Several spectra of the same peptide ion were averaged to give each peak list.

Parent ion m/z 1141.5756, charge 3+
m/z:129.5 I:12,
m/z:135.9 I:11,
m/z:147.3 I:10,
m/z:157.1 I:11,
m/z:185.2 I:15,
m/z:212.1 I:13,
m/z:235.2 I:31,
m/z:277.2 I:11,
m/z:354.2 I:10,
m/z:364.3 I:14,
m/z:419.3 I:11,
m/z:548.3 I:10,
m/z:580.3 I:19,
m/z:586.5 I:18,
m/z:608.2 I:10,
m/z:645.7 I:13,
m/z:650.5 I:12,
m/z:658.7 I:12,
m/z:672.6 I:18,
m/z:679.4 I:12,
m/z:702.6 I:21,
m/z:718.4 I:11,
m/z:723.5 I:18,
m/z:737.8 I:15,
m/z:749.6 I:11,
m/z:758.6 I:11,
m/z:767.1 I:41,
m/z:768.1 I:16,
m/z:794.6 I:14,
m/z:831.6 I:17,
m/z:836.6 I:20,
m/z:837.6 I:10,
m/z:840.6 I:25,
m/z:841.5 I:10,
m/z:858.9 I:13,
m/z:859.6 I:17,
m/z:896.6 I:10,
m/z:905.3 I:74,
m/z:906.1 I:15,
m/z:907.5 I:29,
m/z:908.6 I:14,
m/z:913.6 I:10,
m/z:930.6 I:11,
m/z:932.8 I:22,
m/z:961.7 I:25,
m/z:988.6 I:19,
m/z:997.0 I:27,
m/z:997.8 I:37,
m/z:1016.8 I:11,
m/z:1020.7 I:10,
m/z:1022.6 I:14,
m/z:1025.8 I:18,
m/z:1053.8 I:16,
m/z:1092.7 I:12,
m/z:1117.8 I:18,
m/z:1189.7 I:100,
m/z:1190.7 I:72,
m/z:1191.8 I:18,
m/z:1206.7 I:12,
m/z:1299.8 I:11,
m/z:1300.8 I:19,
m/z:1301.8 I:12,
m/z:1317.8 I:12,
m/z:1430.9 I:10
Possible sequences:
- ALPHEMLDLADHMLEFELQPNAASYNLVLK (99%)
Modifications: none
Formula: C154H240N38O46S2
Monoisotopic mass: 3421.7050 Da
Explained intensity: 45%
Cleavages seen: 18 of 29
Order not fixed by the main ion series: A1-L2, P3-H4, L7-L9, A10-D11, M13-L14, N21-A23, N26-L29
Fragment annotation: 147.3 is y1 | 185.2 is b2 | 419.3 is b4 | 548.3 is b5 | 586.5 is y5 | 672.6 is b12++ | 679.4 is b6 | 749.6 is y6 | 794.6 is b14++ | 836.6 is y7 | 837.6 is y7 isotope | 858.9 is b15++ | 907.5 is b8 or y8 | 932.8 is b16++ | 997.0 is b17++ | 1020.7 is b9 | 1053.8 is b18++ | 1092.7 is y10 | 1117.8 is b19++ | 1189.7 is y11 | 1190.7 is y11 isotope | 1206.7 is b11 | 1299.8 is y12-H2O | 1300.8 is y12-NH3 | 1301.8 is y12-NH3 isotope | 1317.8 is y12 | 1430.9 is y13

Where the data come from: Source species: Zea mays. The fragmentation method was HCD. Fragment tolerance: 0.5 m/z.